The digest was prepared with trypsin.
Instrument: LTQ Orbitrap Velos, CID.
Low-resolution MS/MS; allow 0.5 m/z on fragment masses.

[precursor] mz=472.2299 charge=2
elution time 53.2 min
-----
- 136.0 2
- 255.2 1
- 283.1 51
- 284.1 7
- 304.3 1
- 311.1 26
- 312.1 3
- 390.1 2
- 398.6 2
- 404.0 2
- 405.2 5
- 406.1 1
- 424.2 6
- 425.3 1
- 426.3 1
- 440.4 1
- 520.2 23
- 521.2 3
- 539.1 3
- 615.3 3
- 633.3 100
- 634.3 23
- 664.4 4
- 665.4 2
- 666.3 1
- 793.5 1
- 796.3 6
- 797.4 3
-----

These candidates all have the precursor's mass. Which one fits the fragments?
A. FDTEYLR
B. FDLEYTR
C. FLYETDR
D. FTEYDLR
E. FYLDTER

E.

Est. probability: 0.99
Ions assigned:
633.3 y5
283.1 a2
311.1 b2
520.2 y4
634.3 y5 isotope
424.2 b3
796.3 y6
405.2 y3
539.1 b4
615.3 y5-H2O
797.4 y6 isotope
136.0 Imm-Y
425.3 b3 isotope